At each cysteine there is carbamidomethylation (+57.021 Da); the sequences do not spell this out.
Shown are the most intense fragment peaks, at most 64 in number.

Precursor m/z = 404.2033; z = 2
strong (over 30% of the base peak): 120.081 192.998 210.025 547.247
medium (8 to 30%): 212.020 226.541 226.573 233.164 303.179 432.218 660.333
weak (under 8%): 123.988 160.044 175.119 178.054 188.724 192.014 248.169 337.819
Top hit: FLDEGAR (secure, 99%)
Chemical formula: C35H54N10O12 | Calculated mass: 806.3923 Da | Precursor mass error: -0.3 ppm | Share of listed intensity explained: 44% | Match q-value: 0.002 | Measured neutral mass: 806.392 Da | Order taken from the database: G5-A6
Assignments: 120.081: immonium F, 175.119: y1, 233.164: a2, 303.179: y3, 432.218: y4, 547.247: y5, 660.333: y6

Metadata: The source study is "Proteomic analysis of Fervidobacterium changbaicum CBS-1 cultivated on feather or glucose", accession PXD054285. The sample analysed here came from Fervidobacterium changbaicum. The sample: strain: CBS-1; genome: CP026721. The sample was digested using trypsin. Acquisition instrument: Orbitrap Exploris 480.